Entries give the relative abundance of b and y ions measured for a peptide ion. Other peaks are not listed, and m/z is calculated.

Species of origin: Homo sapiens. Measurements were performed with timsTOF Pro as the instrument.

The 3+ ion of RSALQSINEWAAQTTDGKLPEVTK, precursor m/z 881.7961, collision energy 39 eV
347.229; 83 <y3>
436.266; 93 <y8++>
556.320; 80 <b5>
573.324; 66 <y5>
628.823; 53 <b11++>
658.856; 76 <y12++>
664.341; 91 <b12++>
686.408; 29 <y6>
729.894; 100 <y14++>
756.436; 14 <b7>
778.894; 66 <b14++>
822.933; 43 <y15++>
870.479; 49 <b8>
871.525; 39 <y8>
999.522; 51 <b9>
1036.032; 54 <b19++>
1087.599; 16 <y10>
1188.647; 14 <y11>
1198.614; 91 <b22++>
1327.675; 61 <b12>

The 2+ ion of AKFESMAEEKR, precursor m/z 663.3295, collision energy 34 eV
303.214; 46 <y2>
347.208; 48 <b3>
432.257; 62 <y3>
476.250; 52 <b4>
561.299; 30 <y4>
563.282; 21 <b5>
632.336; 47 <y5>
694.323; 10 <b6>
763.377; 59 <y6>
765.360; 24 <b7>
850.409; 51 <y7>
894.403; 9 <b8>
979.451; 47 <y8>
1023.445; 32 <b9>
1126.520; 100 <y9>

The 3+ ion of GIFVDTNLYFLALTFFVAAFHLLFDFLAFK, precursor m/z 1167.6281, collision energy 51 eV
318.181; 13 <b3>
365.218; 100 <y3>
417.250; 77 <b4>
557.321; 59 <y9++>
633.324; 28 <b6>
734.903; 65 <y12++>
747.367; 16 <b7>
860.451; 28 <b8>
887.466; 34 <y7>
1109.609; 52 <y19++>
1166.151; 14 <y20++>
1283.667; 45 <b11>
1321.217; 59 <y22++>

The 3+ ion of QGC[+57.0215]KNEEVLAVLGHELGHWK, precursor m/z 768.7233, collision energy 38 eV
333.192; 6 <y2>
453.733; 16 <y7++>
470.251; 15 <y3>
473.208; 14 <b8++>
474.213; 11 <b4>
482.243; 13 <y8++>
527.273; 15 <y4>
529.750; 12 <b9++>
538.785; 11 <y9++>
565.269; 11 <b10++>
614.803; 10 <b11++>
623.838; 16 <y11++>
640.357; 15 <y5>
680.380; 2 <y12++>
768.385; 29 <b14++>
769.399; 100 <y6>
846.341; 2 <b7>
889.449; 6 <b16++>
906.458; 7 <y7>
915.979; 14 <y16++>
917.959; 22 <b17++>
945.409; 2 <b8>
963.480; 14 <y8>
986.489; 14 <b18++>
1129.531; 5 <b10>
1246.669; 5 <y11>

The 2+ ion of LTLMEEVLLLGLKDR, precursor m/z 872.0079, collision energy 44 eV
215.139; 83 <b2>
328.223; 69 <b3>
418.241; 58 <y3>
459.264; 50 <b4>
531.325; 34 <y4>
588.306; 38 <b5>
588.346; 88 <y5>
701.430; 100 <y6>
717.349; 52 <b6>
814.515; 54 <y7>
816.417; 51 <b7>
927.599; 78 <y8>
929.501; 19 <b8>
1026.667; 38 <y9>
1042.585; 41 <b9>
1155.669; 10 <b10>
1155.710; 22 <y10>
1284.752; 36 <y11>
1415.793; 21 <y12>

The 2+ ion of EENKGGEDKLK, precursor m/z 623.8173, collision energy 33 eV
259.092; 60 <b2>
260.197; 69 <y2>
388.292; 94 <y3>
501.230; 42 <b4>
503.319; 78 <y4>
558.252; 100 <b5>
615.273; 83 <b6>
632.361; 59 <y5>
689.383; 67 <y6>
744.316; 30 <b7>
746.404; 85 <y7>
859.343; 28 <b8>
874.499; 69 <y8>
987.438; 49 <b9>
988.542; 68 <y9>
1100.522; 43 <b10>

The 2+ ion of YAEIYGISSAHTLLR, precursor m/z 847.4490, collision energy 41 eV
235.108; 36 <b2>
288.203; 12 <y2>
364.150; 100 <b3>
401.287; 17 <y3>
477.234; 38 <b4>
502.335; 15 <y4>
639.394; 23 <y5>
640.298; 3 <b5>
697.319; 14 <b6>
710.431; 9 <y6>
797.463; 18 <y7>
810.403; 12 <b7>
884.495; 33 <y8>
997.579; 13 <y9>
1054.600; 39 <y10>
1192.563; 6 <b11>
1217.664; 20 <y11>
1330.748; 6 <y12>
1459.790; 3 <y13>

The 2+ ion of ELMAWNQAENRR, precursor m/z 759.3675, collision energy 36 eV
243.134; 70 <b2>
331.220; 100 <y2>
374.174; 14 <b3>
445.212; 27 <b4>
445.263; 30 <y3>
574.306; 59 <y4>
631.291; 16 <b5>
645.343; 51 <y5>
887.444; 14 <y7>
944.429; 30 <b8>
1073.524; 35 <y8>

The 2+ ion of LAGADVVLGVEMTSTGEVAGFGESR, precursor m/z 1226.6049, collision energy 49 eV
262.151; 40 <y2>
313.187; 33 <b4>
428.214; 55 <b5>
448.215; 31 <y4>
527.282; 72 <b6>
595.283; 73 <y5>
626.351; 100 <b7>
652.305; 39 <y6>
723.342; 73 <y7>
739.435; 88 <b8>
822.410; 18 <y8>
895.525; 30 <b10>
951.453; 15 <y9>
1008.474; 96 <y10>
1196.554; 55 <y12>
1428.642; 52 <y14>
1557.685; 45 <y15>

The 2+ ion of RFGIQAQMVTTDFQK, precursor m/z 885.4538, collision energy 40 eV
422.240; 81 <y3>
602.341; 81 <b5>
638.314; 47 <y5>
673.378; 52 <b6>
739.362; 32 <y6>
801.437; 100 <b7>
838.430; 15 <y7>
932.477; 99 <b8>
1031.546; 77 <b9>
1132.593; 35 <b10>